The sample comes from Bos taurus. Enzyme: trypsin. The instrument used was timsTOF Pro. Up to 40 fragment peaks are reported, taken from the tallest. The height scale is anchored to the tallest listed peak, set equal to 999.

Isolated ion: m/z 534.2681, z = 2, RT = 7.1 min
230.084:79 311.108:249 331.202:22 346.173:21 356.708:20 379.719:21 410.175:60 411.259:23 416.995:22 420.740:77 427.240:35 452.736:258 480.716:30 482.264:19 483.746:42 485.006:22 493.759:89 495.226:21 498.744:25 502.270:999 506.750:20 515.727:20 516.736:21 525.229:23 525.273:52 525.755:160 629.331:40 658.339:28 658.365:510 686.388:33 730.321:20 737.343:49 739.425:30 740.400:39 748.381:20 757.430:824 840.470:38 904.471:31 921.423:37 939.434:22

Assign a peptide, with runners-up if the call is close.
YM(+15.99)VGNRPSK
Probability: 99%

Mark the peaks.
[(502.27, "prec-CH4SO++"), (757.43, "y7"), (658.37, "y6"), (452.74, "y8++"), (311.11, "b2"), (525.76, "prec-NH3++"), (420.74, "y8-CH4SO++"), (410.18, "b3"), (525.27, "prec-H2O++"), (737.34, "b6"), (740.40, "y7-NH3"), (840.47, "y8-CH4SO"), (921.42, "b8"), (427.24, "int(VGNR)"), (904.47, "y8"), (739.43, "y7-H2O"), (331.20, "y3")]

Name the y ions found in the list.
y3, y6, y7 and y8.